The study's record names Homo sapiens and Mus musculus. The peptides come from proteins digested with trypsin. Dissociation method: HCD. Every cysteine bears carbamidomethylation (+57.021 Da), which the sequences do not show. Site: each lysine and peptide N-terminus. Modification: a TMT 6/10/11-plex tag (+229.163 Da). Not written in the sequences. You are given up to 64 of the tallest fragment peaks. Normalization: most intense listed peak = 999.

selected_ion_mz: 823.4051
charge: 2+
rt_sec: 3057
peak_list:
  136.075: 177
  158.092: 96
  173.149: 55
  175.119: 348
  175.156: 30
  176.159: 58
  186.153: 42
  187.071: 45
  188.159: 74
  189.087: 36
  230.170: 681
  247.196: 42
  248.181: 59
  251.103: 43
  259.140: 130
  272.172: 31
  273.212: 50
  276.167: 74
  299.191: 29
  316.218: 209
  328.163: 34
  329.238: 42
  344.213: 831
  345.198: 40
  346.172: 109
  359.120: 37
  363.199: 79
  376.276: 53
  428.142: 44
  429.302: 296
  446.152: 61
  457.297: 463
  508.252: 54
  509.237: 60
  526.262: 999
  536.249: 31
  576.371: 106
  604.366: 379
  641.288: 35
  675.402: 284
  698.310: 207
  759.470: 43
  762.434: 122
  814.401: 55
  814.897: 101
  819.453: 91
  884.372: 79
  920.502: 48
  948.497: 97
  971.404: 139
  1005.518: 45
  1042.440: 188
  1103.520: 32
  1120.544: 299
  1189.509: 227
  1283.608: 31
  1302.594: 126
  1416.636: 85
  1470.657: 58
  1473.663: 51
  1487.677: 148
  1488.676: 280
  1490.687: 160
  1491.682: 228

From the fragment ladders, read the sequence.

With a charge of 2+, the precursor at m/z 823.4051 amounts to 1644.796 Da as a neutral molecule.

The y series is read from the C-terminus and starts from water plus a proton (19.018):
y1 175.119: +156.101 = R
y2 276.167: +101.048 = T
y3 363.199: +87.032 = S
y4 526.262: +163.063 = Y
y5 641.288: +115.026 = D
y6 698.310: +57.022 = G
y? 884.372: +186.062 = a gap that fits W, or A + D, or E + G (order open)
y? 971.404: +87.032 = S
y? 1042.440: +71.036 = A
y? 1189.509: +147.069 = F
y? 1302.594: +113.085 = L/I
Subtract the last y ion from the whole peptide (MH+): 343.21 = N with the terminal +229.16

Reading from the N-terminal end, the b series starts at a proton (1.007):
b1 344.213: +343.206 = N with the terminal +229.16
b2 457.297: +113.084 = L/I
b3 604.366: +147.069 = F
b4 675.402: +71.036 = A
b5 762.434: +87.032 = S
b6 819.453: +57.019 = G
b7 948.497: +129.044 = E
b8 1005.518: +57.021 = G
b9 1120.544: +115.026 = D
b10 1283.608: +163.064 = Y
Remaining mass between the last b ion and MH+ - H2O: 344.18 = a gap, left open

The peptide assignment is NLFASGEGDYSTR, for which the calculated mass is 1644.795 Da. The ladders do not distinguish L from I.

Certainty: near certain, 99%
Fragment assignments: y1 175.119; y2 276.167; y3 363.199; y4 526.262; y5 641.288; y6 698.310; y8 884.372; y9 971.404; y10 1042.440; y11 1189.509; y12 1302.594; b1 344.213; b2 457.297; b3 604.366; b4 675.402; b5 762.434; b6 819.453; b7 948.497; b8 1005.518; b9 1120.544; b10 1283.608; y1-NH3 158.092; y2-NH3 259.140; y3-NH3 346.172; y4-H2O 508.252; y4-NH3 509.237; b9-NH3 1103.520; a1 316.218; a2 429.302; a3 576.371; a7 920.502; precursor-H2O++ 814.401; precursor-NH3++ 814.897; internal-GE 187.071; internal-ST 189.087; internal-YS 251.103; internal-GEGD 359.120; Imm-Y 136.075; intact tag 230.170